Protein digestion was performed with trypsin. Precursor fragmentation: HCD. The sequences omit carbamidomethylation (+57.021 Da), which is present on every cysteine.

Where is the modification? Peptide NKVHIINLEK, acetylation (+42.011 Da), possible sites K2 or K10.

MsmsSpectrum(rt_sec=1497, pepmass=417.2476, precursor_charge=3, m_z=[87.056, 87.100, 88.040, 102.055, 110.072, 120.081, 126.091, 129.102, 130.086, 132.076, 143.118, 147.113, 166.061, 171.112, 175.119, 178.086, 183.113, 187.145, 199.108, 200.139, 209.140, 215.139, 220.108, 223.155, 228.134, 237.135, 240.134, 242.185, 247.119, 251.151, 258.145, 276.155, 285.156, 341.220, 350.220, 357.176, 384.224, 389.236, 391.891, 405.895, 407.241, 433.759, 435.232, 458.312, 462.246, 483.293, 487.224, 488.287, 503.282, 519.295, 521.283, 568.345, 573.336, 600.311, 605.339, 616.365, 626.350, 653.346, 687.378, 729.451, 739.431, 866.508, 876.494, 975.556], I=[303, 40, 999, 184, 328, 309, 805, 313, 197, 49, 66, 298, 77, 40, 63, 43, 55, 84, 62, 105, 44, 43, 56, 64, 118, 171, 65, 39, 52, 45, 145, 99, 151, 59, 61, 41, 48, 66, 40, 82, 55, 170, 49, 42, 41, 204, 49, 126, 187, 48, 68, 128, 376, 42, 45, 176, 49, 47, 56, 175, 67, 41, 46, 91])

Modification at K2 explains y1 at 147.113, y8++ at 483.293 and y4 at 503.282; modification at K10 does not. The site is K2, and the peptide is written NK(+42.01)VHIINLEK.

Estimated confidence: 0.90
Interpreted peaks: 147.11 = y1 +K, 276.16 = y2 +E, 389.24 = y3 +L, 503.28 = y4 +N, 616.37 = y5 +I, 729.45 = y6 +I, 866.51 = y7 +H, 433.76 = y7++, 483.29 = y8++ +V, 568.35 = y9++ +K(+42.01), 285.16 = b2 +NK(+42.01), 384.22 = b3 +V, 521.28 = b4 +H, 129.10 = y1-H2O, 130.09 = y1-NH3, 258.15 = y2-H2O, 87.06 = a1, 341.22 = int IIN, 350.22 = int VHI, 357.18 = int NLE, 407.24 = int K(+42.01)VH, 102.06 = immonium E, 110.07 = immonium H, 126.09 = immonium K(ac)-NH3, 143.12 = immonium K(ac)